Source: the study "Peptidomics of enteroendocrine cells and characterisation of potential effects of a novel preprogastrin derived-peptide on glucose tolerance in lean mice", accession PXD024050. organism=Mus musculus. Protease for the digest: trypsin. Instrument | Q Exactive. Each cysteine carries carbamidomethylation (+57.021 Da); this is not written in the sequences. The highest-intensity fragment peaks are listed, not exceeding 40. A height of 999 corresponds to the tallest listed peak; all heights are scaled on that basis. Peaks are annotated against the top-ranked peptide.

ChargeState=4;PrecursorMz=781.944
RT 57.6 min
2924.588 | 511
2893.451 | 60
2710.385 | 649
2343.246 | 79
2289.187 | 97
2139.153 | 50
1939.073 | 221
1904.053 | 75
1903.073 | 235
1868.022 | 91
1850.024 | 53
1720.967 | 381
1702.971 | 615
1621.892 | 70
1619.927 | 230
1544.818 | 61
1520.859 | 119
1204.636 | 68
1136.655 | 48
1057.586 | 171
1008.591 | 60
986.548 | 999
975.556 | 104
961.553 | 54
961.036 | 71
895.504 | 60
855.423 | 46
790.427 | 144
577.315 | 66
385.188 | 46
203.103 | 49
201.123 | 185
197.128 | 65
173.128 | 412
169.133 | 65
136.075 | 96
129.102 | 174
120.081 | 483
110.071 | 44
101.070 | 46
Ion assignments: 577.315 y5 | 790.427 y7 | 986.548 y9 | 1057.586 y10 | 1204.636 y11 | 2924.588 y28 | 975.556 y28+++ | 201.123 b2 | 1621.892 b16 | 1720.967 b17 | 961.036 b19++ | 2139.153 b21 | 129.102 y1-H2O | 1702.971 b17-H2O | 1903.073 b19-H2O | 1904.053 b19-NH3 | 173.128 a2 | 169.133 VP-CO internal | 197.128 VP internal | 203.103 TT internal | 385.188 PGMV internal | 120.081 Imm-F
Matches:
1. TVPVGRVETGVLKPGMVVTFAPVNVTTEVK [good]
Elemental formula: C141H238N36O41S; Monoisotopic mass: 3123.7366 Da; Explained intensity: 70%; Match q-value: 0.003; Protein: Elongation factor 1-alpha 1 (Eef1a1, P10126); Position in protein: 261-290; Precursor neutral mass: 3123.747 Da; Residues the ladder does not order: T1-V2, P3-M16, V18-T19, P22-V23, N24-V25, T26-K30